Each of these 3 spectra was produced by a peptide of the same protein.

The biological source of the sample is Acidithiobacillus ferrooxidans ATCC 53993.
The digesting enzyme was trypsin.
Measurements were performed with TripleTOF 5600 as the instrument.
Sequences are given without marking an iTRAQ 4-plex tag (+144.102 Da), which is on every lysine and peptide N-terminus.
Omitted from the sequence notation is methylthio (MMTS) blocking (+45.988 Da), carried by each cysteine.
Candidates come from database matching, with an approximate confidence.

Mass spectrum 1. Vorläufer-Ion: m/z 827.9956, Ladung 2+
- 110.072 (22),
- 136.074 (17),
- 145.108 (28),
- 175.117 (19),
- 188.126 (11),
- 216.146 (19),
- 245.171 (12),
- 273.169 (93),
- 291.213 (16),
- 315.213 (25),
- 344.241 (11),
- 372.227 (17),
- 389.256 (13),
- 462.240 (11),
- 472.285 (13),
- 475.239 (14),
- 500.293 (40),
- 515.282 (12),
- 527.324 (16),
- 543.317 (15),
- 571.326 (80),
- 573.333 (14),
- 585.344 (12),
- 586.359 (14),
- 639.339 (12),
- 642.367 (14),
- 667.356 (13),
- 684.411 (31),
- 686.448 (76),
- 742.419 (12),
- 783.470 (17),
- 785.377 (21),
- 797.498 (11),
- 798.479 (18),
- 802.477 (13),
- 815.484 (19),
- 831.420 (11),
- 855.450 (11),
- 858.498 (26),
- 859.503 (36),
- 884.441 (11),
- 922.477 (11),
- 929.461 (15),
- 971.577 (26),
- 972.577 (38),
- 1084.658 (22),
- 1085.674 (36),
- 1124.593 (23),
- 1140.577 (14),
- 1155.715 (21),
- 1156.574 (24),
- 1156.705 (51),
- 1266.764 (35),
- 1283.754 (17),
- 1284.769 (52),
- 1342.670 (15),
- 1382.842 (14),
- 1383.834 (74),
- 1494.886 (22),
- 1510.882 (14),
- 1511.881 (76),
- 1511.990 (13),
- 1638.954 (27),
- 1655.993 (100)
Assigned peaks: 145.108 = tag ion, 175.117 = y1+, 245.171 = a1+, 273.169 = b1+, 344.241 = a2+, 372.227 = b2+, 500.293 = b3+, 571.326 = b4+, 684.411 = b5+, 686.448 = y6+, 783.470 = y7-H2O+, 797.498 = b6+, 858.498 = y8+, 971.577 = y9+, 1084.658 = y10+, 1124.593 = b10-NH3+, 1155.715 = y11+, 1283.754 = y12+, 1382.842 = y13+
ID: QVQAILGDTALILR (confident)

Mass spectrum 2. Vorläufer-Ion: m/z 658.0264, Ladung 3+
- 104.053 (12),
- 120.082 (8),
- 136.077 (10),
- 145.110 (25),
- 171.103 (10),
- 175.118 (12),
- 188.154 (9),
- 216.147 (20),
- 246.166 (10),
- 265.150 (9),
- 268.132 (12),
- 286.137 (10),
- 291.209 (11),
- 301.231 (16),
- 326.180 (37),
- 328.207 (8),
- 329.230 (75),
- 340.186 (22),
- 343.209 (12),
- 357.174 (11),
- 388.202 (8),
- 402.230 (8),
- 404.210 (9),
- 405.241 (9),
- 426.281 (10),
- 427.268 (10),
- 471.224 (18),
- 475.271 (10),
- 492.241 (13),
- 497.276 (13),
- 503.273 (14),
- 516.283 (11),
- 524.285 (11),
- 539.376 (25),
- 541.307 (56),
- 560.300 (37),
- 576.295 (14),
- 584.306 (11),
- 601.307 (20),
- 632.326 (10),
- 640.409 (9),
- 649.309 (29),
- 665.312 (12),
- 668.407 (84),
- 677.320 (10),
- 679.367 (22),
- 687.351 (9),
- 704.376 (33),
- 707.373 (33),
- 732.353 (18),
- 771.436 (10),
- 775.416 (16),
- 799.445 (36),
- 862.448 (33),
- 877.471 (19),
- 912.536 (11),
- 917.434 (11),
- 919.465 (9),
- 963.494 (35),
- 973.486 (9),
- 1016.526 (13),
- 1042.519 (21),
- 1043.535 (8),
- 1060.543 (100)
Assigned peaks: 104.053 = imm(M), 136.077 = imm(Y), 145.110 = tag ion, 175.118 = y1+, 188.154 = a1+, 216.147 = b1+, 301.231 = a2+, 326.180 = y3-NH3+, 329.230 = b2+, 340.186 = internal-PIE, 343.209 = y3+, 388.202 = y7++, 426.281 = b3+, 471.224 = internal-PIEM, 524.285 = y5-NH3+, 539.376 = b4+, 541.307 = y5+, 668.407 = b5+, 687.351 = y6-NH3+, 704.376 = y6+, 775.416 = y7+, 799.445 = b6+, 862.448 = y8+, 912.536 = b7+, 963.494 = y9+, 1042.519 = y10-H2O+, 1043.535 = y10-NH3+, 1060.543 = y10+
ID: AIPIEMIPTSAYPTPAR (confident)

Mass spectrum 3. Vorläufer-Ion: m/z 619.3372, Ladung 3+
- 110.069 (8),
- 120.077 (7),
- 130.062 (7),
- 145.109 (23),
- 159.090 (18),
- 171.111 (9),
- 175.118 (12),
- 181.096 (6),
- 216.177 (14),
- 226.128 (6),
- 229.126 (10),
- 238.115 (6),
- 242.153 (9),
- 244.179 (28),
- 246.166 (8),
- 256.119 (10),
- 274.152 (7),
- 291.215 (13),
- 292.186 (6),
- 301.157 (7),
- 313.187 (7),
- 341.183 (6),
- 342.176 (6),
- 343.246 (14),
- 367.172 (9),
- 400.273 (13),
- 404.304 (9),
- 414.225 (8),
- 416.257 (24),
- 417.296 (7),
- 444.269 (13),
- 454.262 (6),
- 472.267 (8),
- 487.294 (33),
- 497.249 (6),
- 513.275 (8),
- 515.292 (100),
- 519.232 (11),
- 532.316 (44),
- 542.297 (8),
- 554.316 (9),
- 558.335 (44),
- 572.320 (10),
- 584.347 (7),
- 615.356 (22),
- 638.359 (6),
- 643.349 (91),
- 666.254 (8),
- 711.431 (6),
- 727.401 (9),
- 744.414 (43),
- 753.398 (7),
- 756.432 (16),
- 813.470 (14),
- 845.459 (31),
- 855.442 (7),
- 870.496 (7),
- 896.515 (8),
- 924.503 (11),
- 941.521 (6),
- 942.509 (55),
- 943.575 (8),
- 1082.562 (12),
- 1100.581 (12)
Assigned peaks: 145.109 = tag ion, 159.090 = imm(W), 171.111 = internal-IG, 175.118 = y1+, 229.126 = y2-NH3+, 244.179 = b1+, 313.187 = internal-AAGL, 343.246 = b2+, 400.273 = b3+, 414.225 = y8-H2O++, 416.257 = y4+, 487.294 = y5+, 513.275 = y10-H2O++, 515.292 = b4+, 558.335 = y6+, 615.356 = a5+, 643.349 = b5+, 744.414 = y7+, 756.432 = b6+, 845.459 = y8+, 924.503 = y9-H2O+, 942.509 = y9+, 1082.562 = y11-H2O+, 1100.581 = y11+
ID: VVGDQIGTPTWAAGLAR (confident)

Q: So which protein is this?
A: dTDP-4-dehydrorhamnose reductase (rfbD, A0A2W1K761).

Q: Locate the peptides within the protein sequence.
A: QVQAILGDTALILR (135-148), VVGDQIGTPTWAAGLAR (176-192), AIPIEMIPTSAYPTPAR (237-253).

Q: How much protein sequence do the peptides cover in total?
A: The peptides cover 48 of the 289 residues, i.e. 17%.